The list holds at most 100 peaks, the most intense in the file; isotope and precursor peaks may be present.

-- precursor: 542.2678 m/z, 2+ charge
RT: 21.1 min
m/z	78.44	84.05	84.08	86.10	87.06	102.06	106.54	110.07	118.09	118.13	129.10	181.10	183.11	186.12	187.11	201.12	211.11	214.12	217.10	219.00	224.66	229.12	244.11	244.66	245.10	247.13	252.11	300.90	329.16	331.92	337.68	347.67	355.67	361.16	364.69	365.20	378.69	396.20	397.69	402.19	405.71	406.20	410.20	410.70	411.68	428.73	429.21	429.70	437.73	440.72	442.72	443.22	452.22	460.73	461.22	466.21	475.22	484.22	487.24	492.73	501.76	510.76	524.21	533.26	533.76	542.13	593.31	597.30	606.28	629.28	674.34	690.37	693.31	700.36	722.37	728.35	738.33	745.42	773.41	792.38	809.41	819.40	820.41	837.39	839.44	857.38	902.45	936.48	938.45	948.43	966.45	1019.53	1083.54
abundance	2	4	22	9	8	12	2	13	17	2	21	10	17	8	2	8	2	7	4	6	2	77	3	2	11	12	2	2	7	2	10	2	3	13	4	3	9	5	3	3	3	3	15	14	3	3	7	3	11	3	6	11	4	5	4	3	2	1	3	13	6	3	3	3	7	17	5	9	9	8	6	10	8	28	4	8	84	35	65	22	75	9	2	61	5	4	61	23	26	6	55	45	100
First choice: M(ox)PNKHNVEV
Certainty: 99%
Modifications: oxidation on M1
Formula: C45H74N14O15S
Theoretical neutral mass: 1082.5179 Da
Error: +2.9 ppm
Share of listed intensity explained: 60%
Cleavages seen: 6 of 8
Matched peaks:
84.05: E-18 immonium
84.08: K-17 immonium
87.06: N immonium
102.06: E immonium
110.07: H immonium
118.09: y(1)
181.10: b(2)-64
217.10: a(2)
229.12: y(2)-18
245.10: b(2)
247.13: y(2)
361.16: b(6)-17(2+)
410.20: b(7)-18(2+)
410.70: b(7)-17(2+)
443.22: y(4)-17
475.22: b(8)-17(2+)
487.24: b(4)
533.26: precursor-18(2+)
533.76: precursor-17(2+)
597.30: y(5)
606.28: b(5)-18
674.34: b(6)-64
690.37: internal PNKHNV
738.33: b(6)
773.41: b(7)-64
809.41: a(7)
819.40: b(7)-18
820.41: b(7)-18 M+1
837.39: b(7)
839.44: y(7)
902.45: b(8)-64
936.48: y(8)
938.45: a(8)
948.43: b(8)-18
966.45: b(8)

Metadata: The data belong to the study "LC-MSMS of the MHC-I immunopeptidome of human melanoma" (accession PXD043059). The biological source of the sample is Homo sapiens. Conditions of this sample: extract: MHC class I immunoprecipitated peptides. Proteolytic digestion was not part of the sample preparation. Spectra from orbitrap.